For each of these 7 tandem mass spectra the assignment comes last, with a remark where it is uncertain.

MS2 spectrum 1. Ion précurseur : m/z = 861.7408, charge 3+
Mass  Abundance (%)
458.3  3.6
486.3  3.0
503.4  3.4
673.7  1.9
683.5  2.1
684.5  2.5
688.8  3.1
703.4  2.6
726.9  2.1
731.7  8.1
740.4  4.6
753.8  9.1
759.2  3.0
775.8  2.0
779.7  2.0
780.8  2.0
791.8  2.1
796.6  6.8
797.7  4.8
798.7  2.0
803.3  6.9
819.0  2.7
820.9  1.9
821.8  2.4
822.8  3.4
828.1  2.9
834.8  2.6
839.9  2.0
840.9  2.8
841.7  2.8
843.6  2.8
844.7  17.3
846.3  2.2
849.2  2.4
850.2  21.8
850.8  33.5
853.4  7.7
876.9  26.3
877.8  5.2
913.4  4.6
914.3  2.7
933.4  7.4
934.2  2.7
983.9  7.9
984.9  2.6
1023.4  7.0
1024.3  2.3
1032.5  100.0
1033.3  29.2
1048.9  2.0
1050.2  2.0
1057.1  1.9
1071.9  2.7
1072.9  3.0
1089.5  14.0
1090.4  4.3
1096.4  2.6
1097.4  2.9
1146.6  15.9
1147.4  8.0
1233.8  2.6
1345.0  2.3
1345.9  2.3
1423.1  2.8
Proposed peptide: EYNNPTIFVTEN(+0.98)GFNQVHAPYK
Conf.: 25%
Competing matches: EYNNPTIFVTENGFNQ(+0.98)VHAPYK, 20%; EYNNPTIFVTENGFN(+0.98)QVHAPYK, 10%
These differ only in where the modification sits.
Peak assignments (best match): 731.7 [b13-H2O^2+]; 753.8 [y13^2+]; 876.9 [y15^2+]; 1032.5 [y18^2+]; 1146.6 [y20^2+]

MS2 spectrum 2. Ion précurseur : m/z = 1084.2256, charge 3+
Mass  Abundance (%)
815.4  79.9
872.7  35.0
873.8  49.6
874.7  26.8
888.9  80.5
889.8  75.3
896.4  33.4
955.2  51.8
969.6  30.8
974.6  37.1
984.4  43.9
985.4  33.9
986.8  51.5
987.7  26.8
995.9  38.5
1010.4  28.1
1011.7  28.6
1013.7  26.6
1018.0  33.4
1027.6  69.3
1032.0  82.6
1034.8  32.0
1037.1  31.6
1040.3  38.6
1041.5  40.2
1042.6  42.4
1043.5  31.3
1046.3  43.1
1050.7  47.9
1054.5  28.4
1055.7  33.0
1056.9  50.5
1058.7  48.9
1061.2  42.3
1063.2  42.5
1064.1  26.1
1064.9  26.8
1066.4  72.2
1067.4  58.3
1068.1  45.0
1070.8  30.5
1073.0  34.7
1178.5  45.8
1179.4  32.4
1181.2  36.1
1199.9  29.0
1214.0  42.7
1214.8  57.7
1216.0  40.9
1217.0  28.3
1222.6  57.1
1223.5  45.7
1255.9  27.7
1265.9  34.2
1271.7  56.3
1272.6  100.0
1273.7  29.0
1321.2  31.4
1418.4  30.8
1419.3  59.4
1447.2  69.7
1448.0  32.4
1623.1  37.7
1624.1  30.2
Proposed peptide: RLQFFMQDRQLIANNTGVEVAAEGGNLTR with an M+2 precursor
Conf.: 20%
Competing matches: RLQFFMQDRQLIAN(+0.98)NTGVEVAAEGGNLTR with an M+1 precursor, 10%; RLQFFMQDRQLIANN(+0.98)TGVEVAAEGGNLTR with an M+1 precursor, 5%
Deamidation and a 13C precursor both add about 1 Da.
Peak assignments (best match): 1018.0 [b17^2+]; 1066.4 [b8]; 1067.4 [b8 13C]; 1181.2 [b20^2+]; 1214.0 [y23^2+]; 1222.6 [b9]; 1223.5 [b9 13C]; 1272.6 [y13]; 1273.7 [y13 13C]

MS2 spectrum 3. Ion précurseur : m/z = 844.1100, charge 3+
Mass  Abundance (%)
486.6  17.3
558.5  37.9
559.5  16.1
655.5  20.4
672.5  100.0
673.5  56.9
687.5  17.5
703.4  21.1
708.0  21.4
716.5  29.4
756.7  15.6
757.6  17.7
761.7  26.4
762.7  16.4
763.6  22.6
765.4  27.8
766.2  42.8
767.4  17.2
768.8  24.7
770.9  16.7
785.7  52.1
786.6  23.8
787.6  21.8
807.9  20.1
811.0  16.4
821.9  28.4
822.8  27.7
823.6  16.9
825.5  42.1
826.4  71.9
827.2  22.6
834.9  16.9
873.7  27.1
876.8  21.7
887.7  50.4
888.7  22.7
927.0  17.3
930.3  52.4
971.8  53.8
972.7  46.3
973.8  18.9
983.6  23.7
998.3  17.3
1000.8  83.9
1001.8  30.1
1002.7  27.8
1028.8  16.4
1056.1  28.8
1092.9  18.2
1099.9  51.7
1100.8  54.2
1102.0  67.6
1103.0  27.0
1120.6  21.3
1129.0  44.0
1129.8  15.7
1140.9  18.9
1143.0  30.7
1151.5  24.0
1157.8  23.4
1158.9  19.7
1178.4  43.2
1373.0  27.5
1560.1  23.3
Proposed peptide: DIVEM(+15.99)VALIVSDAGEWLNGQVVR with an M+1 precursor
Conf.: 95%
Competing matches: none
PTMs: oxidation on M5 | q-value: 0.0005
Peak assignments: 486.6 [y8^2+]; 558.5 [y5]; 559.5 [y5 13C]; 655.5 [y6-NH3]; 672.5 [y6]; 673.5 [y6 13C]; 703.4 [b6]; 756.7 [y14-H2O^2+ or b7-H2O]; 785.7 [y7]; 786.6 [y7 13C]; 887.7 [b8]; 888.7 [b8 13C]; 971.8 [y8]; 1000.8 [b9]; 1001.8 [b9 13C]; 1092.9 [y20-H2O^2+]; 1099.9 [b10]; 1100.8 [y9]; 1102.0 [y20^2+]; 1129.0 [b21^2+]; 1140.9 [y10-NH3]; 1151.5 [y21^2+]; 1157.8 [y10]; 1158.9 [y10 13C]; 1178.4 [b22^2+]; 1373.0 [b13]

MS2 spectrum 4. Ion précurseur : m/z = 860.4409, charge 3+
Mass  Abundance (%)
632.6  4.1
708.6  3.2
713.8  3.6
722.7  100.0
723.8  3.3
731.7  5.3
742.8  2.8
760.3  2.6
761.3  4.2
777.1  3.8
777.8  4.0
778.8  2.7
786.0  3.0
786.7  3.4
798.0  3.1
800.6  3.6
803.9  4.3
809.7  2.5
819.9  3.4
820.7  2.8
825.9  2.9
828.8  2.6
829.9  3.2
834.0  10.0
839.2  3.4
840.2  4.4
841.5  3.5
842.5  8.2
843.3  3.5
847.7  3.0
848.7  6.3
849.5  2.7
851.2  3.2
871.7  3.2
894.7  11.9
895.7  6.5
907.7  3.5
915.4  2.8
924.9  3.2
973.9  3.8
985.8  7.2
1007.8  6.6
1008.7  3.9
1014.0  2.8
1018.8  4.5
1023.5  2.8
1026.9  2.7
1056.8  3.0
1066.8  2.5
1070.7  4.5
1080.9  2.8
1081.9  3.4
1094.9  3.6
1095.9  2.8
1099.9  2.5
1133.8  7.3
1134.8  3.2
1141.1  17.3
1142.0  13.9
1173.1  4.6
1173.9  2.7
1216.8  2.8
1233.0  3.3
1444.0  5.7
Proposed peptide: LAYTEDTKGDEIFSIYVVDIASK with an M+2 precursor
Conf.: 60%
Competing matches: none
Peak assignments: 632.6 [y6]; 731.7 [y7]; 842.5 [b15^2+]; 894.7 [y8]; 895.7 [y8 13C]; 1007.8 [y9]; 1008.7 [y9 13C]

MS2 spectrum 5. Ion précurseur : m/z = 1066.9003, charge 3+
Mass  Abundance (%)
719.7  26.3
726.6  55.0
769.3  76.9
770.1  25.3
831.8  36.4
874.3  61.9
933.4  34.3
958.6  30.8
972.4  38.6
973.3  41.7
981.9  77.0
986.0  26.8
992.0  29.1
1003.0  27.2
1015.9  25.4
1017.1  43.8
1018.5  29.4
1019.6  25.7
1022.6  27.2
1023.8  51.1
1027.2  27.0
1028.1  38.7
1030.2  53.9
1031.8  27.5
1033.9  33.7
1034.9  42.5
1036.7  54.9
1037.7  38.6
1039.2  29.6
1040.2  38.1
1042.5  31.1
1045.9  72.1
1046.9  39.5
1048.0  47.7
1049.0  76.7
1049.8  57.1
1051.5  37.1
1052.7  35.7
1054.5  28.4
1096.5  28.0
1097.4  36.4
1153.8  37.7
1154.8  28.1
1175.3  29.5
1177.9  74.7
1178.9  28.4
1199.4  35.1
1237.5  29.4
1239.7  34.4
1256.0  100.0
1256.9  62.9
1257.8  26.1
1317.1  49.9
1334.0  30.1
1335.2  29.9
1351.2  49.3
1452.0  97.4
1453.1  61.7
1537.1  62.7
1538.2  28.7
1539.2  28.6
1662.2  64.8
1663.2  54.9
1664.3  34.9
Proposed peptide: FQHEIDVGQVGINVPIPVPLPFFSFTGSR with an M+1 precursor
Conf.: 65%
Competing matches: FQHEIDVGQVGIN(+0.98)VPIPVPLPFFSFTGSR, 5%
Deamidation and a 13C precursor both add about 1 Da.
Peak assignments (best match): 719.7 [b13^2+]; 769.3 [b14^2+]; 831.8 [y15^2+]; 874.3 [b16^2+]; 972.4 [b18^2+]; 986.0 [y18-H2O^2+]; 1045.9 [y9]; 1046.9 [y9 13C]; 1054.5 [b9]; 1153.8 [b10]; 1154.8 [b10 13C]; 1199.4 [b22^2+]; 1256.0 [y11]; 1256.9 [y11 13C]; 1452.0 [y13]; 1453.1 [y13 13C]; 1537.1 [b14]; 1538.2 [b14 13C]; 1662.2 [y15]; 1663.2 [y15 13C]

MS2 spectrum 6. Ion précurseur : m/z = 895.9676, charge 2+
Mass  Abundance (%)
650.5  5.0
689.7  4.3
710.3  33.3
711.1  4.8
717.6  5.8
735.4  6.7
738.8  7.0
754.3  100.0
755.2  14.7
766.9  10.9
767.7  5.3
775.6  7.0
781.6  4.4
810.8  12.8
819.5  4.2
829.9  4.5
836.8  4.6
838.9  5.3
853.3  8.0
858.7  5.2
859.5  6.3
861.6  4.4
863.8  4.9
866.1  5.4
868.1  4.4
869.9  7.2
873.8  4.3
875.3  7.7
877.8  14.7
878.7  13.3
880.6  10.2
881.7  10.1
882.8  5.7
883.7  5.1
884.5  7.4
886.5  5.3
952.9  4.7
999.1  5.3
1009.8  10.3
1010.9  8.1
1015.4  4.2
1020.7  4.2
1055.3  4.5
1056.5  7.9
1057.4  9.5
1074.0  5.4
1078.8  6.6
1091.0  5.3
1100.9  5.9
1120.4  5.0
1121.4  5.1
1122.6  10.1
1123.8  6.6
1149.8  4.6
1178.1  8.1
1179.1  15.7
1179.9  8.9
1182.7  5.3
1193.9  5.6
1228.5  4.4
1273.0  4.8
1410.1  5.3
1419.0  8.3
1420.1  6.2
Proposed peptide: EELPQALELYEQLSK with an M+1 precursor
Conf.: 98%
Competing matches: none
PTMs: none | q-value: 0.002
Peak assignments: 650.5 [b6-H2O]; 710.3 [y12^2+]; 766.9 [y13^2+]; 781.6 [b7]; 880.6 [y7]; 1009.8 [y8]; 1010.9 [y8 13C]; 1122.6 [y9]; 1123.8 [y9 13C]; 1193.9 [y10]; 1419.0 [y12]; 1420.1 [y12 13C]

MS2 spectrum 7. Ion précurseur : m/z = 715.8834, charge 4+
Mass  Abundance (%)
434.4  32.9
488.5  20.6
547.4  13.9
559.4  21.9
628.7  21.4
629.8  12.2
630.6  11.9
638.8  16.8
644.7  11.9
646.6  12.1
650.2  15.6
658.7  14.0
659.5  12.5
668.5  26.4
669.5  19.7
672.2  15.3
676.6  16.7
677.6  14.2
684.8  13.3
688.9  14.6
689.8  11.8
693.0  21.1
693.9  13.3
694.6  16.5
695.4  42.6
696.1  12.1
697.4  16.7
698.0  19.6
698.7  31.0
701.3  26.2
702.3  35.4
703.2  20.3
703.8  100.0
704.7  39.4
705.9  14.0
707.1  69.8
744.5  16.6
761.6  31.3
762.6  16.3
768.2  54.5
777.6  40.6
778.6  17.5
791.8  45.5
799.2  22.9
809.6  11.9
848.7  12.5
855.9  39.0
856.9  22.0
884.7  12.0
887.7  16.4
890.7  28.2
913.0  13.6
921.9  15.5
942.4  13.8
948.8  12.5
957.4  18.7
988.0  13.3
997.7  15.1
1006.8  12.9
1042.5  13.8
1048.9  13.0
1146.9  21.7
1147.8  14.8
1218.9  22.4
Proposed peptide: ISPLEVDAVLLAHPAVSEAVAFAAPDEK with an M+1 precursor
Conf.: 45%
Competing matches: none
Peak assignments: 488.5 [y4]; 559.4 [y5]; 777.6 [y7]; 778.6 [y7 13C]; 848.7 [y8]; 855.9 [y17^2+]; 921.9 [b18^2+]; 957.4 [b19^2+]; 1006.8 [b20^2+]; 1042.5 [b21^2+]

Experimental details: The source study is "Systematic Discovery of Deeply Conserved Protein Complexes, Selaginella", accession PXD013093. The sample comes from Selaginella moellendorffii. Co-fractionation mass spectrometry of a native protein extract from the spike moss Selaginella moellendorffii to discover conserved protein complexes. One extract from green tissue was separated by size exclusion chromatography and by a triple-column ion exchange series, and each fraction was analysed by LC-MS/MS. Protease for the digest: trypsin. The experiment used Orbitrap Fusion Lumos as its mass spectrometer. Expect fragment mass errors of up to 0.5 m/z.